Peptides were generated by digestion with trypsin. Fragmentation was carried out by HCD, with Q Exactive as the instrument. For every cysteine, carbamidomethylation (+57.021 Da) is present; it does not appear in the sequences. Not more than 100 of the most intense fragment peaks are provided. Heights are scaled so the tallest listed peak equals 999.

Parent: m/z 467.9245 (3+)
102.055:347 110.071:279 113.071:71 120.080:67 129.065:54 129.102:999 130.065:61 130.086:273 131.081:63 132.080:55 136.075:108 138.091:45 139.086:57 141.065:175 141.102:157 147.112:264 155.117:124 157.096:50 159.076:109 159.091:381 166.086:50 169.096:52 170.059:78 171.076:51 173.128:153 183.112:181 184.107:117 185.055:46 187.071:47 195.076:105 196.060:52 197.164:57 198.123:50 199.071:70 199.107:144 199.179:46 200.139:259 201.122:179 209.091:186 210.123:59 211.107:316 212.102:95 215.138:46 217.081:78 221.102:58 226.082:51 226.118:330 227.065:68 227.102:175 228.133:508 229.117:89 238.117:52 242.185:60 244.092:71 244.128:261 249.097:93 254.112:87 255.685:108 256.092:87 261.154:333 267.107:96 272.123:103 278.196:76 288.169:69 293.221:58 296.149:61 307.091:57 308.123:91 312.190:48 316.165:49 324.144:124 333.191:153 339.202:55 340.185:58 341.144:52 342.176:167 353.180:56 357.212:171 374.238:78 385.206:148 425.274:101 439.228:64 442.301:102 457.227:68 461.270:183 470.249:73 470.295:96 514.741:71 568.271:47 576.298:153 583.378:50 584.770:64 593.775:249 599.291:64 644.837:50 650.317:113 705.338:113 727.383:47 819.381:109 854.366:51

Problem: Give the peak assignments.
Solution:
147.11	y1
261.15	y2
131.08	y2²⁺
374.24	y3
461.27	y4
576.30	y5
705.34	y6
819.38	y7
644.84	y11²⁺
242.19	b2
357.21	b3
470.30	b4
583.38	b5
129.10	y1-H2O
130.09	y1-NH3
244.13	y2-NH3
339.20	b3-H2O
340.19	b3-NH3
442.30	a4
102.06	Imm-E

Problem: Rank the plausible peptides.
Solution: IKDLINEDSINK [99%]

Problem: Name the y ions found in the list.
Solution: y1, y2, y3, y4, y5, y6, y7 and y11.

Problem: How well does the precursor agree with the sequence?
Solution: Using the theoretical m/z of 467.9243, one obtains an error of +0.4 ppm.

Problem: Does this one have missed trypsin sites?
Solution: It contains 1, located after K2.

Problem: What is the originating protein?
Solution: Bm1988, isoform b (bma-srp-2.5, A0A0J9XMW6), residues 166 to 177; it is shared, with other genes numbering 1.